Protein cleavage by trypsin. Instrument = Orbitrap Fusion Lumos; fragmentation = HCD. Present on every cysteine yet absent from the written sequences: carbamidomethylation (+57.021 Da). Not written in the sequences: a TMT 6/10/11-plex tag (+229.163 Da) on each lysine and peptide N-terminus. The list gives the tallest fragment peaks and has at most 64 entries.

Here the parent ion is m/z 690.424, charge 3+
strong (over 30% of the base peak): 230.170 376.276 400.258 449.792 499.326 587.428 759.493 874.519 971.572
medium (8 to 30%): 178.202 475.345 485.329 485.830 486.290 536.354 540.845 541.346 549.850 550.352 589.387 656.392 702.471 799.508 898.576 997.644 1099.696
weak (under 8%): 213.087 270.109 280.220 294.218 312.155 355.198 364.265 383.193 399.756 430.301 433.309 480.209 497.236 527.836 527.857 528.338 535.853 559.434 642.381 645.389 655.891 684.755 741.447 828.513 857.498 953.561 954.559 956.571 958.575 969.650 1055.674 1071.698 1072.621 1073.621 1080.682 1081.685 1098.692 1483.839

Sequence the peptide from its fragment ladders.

Given a precursor m/z of 690.424 and a charge of 3+, the neutral mass equals 2068.250 Da.

y ladder as read from the C-terminus, with water plus a proton (19.018) as the base:
y1 376.276: +357.258 = K(+229.16)
y2 475.345: +99.069 = V
y3 589.387: +114.042 = N
y4 702.471: +113.084 = L/I
y5 759.493: +57.022 = G
y6 874.519: +115.026 = a gap consistent with D
y7 971.572: +97.053 = P
y8 1072.621: +101.049 = T
End of the y ladder to MH+: 996.64 = a stretch that the mass alone does not identify

b ions: N-terminus first, starting mass one proton (1.007):
b1 587.428: +586.421 = K(+229.16) with the terminal +229.16
b3 799.508: +212.080 = possibly D + P
b4 898.576: +99.068 = V
b5 997.644: +99.068 = V
b6 1098.692: +101.048 = T

Sequence with mass gaps: K[gap 212.080]VVTP[gap 115.026]GLNVK. L is written for L/I.

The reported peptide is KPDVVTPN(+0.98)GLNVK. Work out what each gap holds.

PD accounts for the 212.080 gap (calc. 212.080).
N(+0.98) accounts for the 115.026 gap (calc. 115.027).
The peptide's calculated mass is 2068.250 Da.

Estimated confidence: 99%
Fragment assignments: 376.28 is y1, 475.35 is y2, 589.39 is y3, 702.47 is y4, 759.49 is y5, 874.52 is y6, 971.57 is y7, 486.29 is y7^2, 1072.62 is y8, 587.43 is b1, 294.22 is b1^2, 799.51 is b3, 400.26 is b3^2, 898.58 is b4, 449.79 is b4^2, 997.64 is b5, 499.33 is b5^2, 1098.69 is b6, 549.85 is b6^2, 655.89 is b8^2, 857.50 is y6-17, 1080.68 is b6-18, 540.85 is b6-18^2, 559.43 is a1, 969.65 is a5, 684.76 is prec-17^3, 213.09 is int PD, 270.11 is int PN(+0.98)G, 312.16 is int PDV, 383.19 is int PN(+0.98)GL, 497.24 is int PN(+0.98)GLN, 230.17 is cleaved tag, 541.35 is b6-18^2 M+1, 550.35 is b6^2 M+1, 1073.62 is y8 M+1, 1081.69 is b6-18 M+1, 1099.70 is b6 M+1